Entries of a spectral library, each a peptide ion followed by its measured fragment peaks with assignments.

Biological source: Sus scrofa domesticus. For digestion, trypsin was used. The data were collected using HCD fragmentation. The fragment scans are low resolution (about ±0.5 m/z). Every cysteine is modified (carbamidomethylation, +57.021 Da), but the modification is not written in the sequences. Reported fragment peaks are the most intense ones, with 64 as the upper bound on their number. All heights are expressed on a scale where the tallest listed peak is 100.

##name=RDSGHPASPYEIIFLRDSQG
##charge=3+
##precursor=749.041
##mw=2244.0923
#m/z	Int.	label
599.31	100	b11^2+
553.15	97	b5
822.44	84	y7
935.52	76	y8
656.05	59	b12^2+
395.72	57
404.75	55	b8^2+
936.50	40	y8 M+1
600.12	38
808.36	36	b8
726.65	33
1048.55	32	y9
823.49	31	y7 M+1
1049.54	29
554.35	28	b5 M+1
1177.58	28	y10
361.12	28	b7^2+
675.31	27	y6
740.22	26
562.32	25	y5
390.17	25
790.27	23
347.14	22
325.72	22	b6^2+
1178.63	21	y10 M+1
534.71	21	b10^2+
617.38	20
721.34	19	b7
263.22	18
676.40	17
526.37	17
520.72	17
809.40	16	b8 M+1
256.15	16
727.68	16
233.14	15
585.39	15
525.29	15
732.25	14
261.08	14
618.47	13
1198.51	13
712.86	13
1022.25	13
509.27	13
742.34	13
780.32	13	a8
521.66	12
477.17	12
664.75	12
361.86	12
129.19	12	a1
1197.62	12	b11
1437.77	12	y12
642.02	12
717.83	12
673.53	12
645.34	11
169.19	11
657.25	11
391.23	11
457.15	11
722.31	11	b7 M+1
1438.86	11	y12 M+1
//
Assignment confidence: 0.99

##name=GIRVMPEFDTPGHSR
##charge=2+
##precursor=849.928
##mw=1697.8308
#m/z	Int.	label
1045.55	100	y9
654.32	72	y6 or b6
841.03	62	prec-18^2+
937.60	59
832.43	34
827.93	29
851.97	29
1142.67	26	y10
175.15	26	y1
1046.46	22	y9 M+1
1146.72	21	b10
310.17	18	b3-17
256.17	16
676.54	16
719.43	14
760.85	13
136.14	12
557.51	12	b5
143.15	12	a2
217.12	12
820.49	12
1153.68	12
1372.70	12	y12
426.46	12	b4
575.57	11
529.13	11
610.42	11
637.14	11
456.20	11	y4
327.16	11	b3
690.71	11
1300.71	11	b12
539.23	11	b5-18
1028.50	10	b9-17 or y9-17
819.18	10
138.09	10
244.09	10
553.18	10	y5
707.16	10
183.31	10
916.48	10	y8
441.18	10
1016.74	10
846.21	9
409.22	9	b4-17
805.90	9
272.02	9
664.60	9
727.65	9
781.40	9
1040.46	9
367.20	9
931.41	9
1159.59	9
381.27	8	y3-18
399.23	8	y3
199.14	8
398.19	8
655.28	8
204.11	8
551.17	8
636.23	8
216.10	8
414.16	8
//
Assignment confidence: 0.99

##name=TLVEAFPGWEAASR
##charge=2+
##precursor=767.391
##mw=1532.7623
#m/z	Int.	label
873.44	100	y8
327.11	97
299.11	96
441.16	62
136.13	62
336.14	55
221.10	38
215.14	37	b2
1220.58	31	y11
187.17	30	a2
1020.42	26	y9
874.43	23	y8 M+1
1091.55	22	y10
490.17	17
423.15	13
300.09	13
499.13	11
199.24	10
314.18	10	b3
1221.53	10	y11 M+1
749.24	10
1319.66	10	y12
384.14	9
437.36	9	y8^2+
229.12	9
260.10	8
662.29	8
977.57	8
298.36	8
514.40	7	b5
278.10	7
203.05	7
1092.49	7	y10 M+1
397.21	7
547.28	7
201.10	6
604.26	6
1021.45	6	y9 M+1
496.16	6	b5-18
443.27	6	b4
597.02	6
354.08	6
415.32	5	a4
856.32	5	y8-17
417.18	5
634.25	5
643.39	5	b6-18
486.25	4	a5
978.37	4
326.21	4
533.13	4	y5
470.02	4
913.46	4
130.17	4
1075.16	4
519.22	4
447.35	4
211.37	4
758.32	4
605.44	4
544.24	4
515.26	4
147.16	4
639.88	4
//
Assignment confidence: 0.99

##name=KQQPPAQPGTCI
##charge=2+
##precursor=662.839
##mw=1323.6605
#m/z	Int.	label
503.70	100
129.11	98
547.53	87
644.40	76
385.12	73	b3
778.44	68	b7
553.31	67
940.42	62	y9
292.14	59	y2
645.17	57
650.52	50	b6
458.21	47
446.10	45
529.12	44
657.18	42
394.24	40
186.14	39
593.35	39
632.42	38
624.68	37
608.97	35
226.12	34
574.42	33
572.27	33
210.11	32
416.34	31
240.16	31	b2-17
895.40	31
502.61	31
716.33	30
619.51	30
597.04	29
175.09	29
602.54	29
658.32	28
477.31	28
598.18	27
133.07	27
212.09	27
706.25	27
653.54	26
467.49	26
388.12	26
595.52	26
584.06	26
159.13	26
631.02	25
588.02	25
815.19	25
605.19	25
571.37	25
565.57	25
169.04	25
590.22	25
633.44	24
618.33	24
450.24	24	y4
398.22	24
530.54	24
779.44	24	b7 M+1
246.12	24
432.34	24
1033.66	23	b10
761.25	23
//
Assignment confidence: 0.99